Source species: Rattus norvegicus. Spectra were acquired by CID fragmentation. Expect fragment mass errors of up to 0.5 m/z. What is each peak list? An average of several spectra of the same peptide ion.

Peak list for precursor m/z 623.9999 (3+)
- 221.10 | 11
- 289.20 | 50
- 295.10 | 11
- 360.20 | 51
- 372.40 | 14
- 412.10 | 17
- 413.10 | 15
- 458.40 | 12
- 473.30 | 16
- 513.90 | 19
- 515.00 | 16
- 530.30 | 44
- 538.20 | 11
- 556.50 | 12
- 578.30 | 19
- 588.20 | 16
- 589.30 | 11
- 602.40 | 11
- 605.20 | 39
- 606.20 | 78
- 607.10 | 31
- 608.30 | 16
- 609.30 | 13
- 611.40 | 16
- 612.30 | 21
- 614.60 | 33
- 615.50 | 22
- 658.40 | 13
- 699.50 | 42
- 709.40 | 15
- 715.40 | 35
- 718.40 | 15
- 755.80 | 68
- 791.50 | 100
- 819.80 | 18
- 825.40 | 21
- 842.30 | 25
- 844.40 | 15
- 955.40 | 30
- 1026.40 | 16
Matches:
1. MAGNLELLLAEGQGLAGGR (prob. 0.99)
Modified residues: none
Monoisotopic mass: 1868.9778 Da
Matched intensity: 56%
Cleavages seen: 10 of 18
Order taken from the database: M1-L8, G18-R19
Peak assignments: 289.20 = y3, 360.20 = y4, 458.40 = y10^2+, 473.30 = y5, 513.90 = b10^2+, 530.30 = y6, 578.30 = b11^2+, 658.40 = y7, 699.50 = b14^2+, 715.40 = y8, 755.80 = b15^2+, 791.50 = b16^2+, 819.80 = b17^2+, 825.40 = b8-17, 842.30 = b8, 844.40 = y9, 955.40 = b9